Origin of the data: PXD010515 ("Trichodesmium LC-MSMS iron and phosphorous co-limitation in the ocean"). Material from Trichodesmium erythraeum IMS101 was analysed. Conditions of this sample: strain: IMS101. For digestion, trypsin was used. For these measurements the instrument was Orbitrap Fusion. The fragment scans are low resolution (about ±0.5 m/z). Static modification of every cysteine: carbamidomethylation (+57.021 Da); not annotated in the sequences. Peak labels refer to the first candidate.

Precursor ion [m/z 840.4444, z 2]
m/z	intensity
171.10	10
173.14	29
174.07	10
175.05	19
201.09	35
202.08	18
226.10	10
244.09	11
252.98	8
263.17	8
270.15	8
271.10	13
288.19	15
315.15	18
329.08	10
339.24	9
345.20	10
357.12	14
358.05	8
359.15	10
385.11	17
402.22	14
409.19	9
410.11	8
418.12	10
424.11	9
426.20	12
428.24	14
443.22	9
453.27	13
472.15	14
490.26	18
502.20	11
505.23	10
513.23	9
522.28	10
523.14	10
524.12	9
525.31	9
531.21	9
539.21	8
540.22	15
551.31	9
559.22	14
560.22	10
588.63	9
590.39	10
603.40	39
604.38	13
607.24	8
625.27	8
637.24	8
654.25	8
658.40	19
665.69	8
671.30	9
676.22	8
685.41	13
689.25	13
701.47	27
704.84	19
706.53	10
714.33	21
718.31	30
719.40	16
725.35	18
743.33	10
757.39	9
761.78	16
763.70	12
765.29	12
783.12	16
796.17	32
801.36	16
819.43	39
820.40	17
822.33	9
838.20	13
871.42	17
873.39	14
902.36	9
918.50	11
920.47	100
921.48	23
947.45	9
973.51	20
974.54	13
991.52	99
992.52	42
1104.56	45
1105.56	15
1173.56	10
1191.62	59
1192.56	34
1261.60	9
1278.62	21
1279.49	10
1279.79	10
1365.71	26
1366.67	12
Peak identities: 175.05 = y1 +R; 288.19 = y2 +I; 490.26 = y4 +TT; 603.40 = y5 +I; 718.31 = y6 +D; 819.43 = y7 +T; 920.47 = y8 +T; 991.52 = y9 +A; 1104.56 = y10 +L; 1191.62 = y11 +S; 1278.62 = y12 +S; 1365.71 = y13 +S; 201.09 = b2 +SL; 315.15 = b3 +N; 402.22 = b4 +S; 689.25 = b7 +SSL; 270.15 = y2-H2O; 973.51 = y9-H2O; 1261.60 = y12-NH3; 385.11 = b4-NH3; 472.15 = b5-NH3; 559.22 = b6-NH3; 671.30 = b7-H2O; 743.33 = b8-NH3; 1173.56 = b12-NH3; 173.14 = a2; 604.38 = y5 13C; 719.40 = y6 13C; 820.40 = y7 13C; 921.48 = y8 13C; 974.54 = y9-H2O 13C; 992.52 = y9 13C; 1105.56 = y10 13C; 1192.56 = y11 13C; 1279.49 = y12 13C; 1366.67 = y13 13C
Ranking:
- SLNSSSLATTDITTIR (confident, 99%)
Modified residues: none; Molecular formula: C69H122N20O28; Mass error: +0.3 ppm; Share of listed intensity explained: 55%; Cleavages seen: 13 of 15; Taxon: Trichodesmium erythraeum; Precursor neutral mass: 1678.874 Da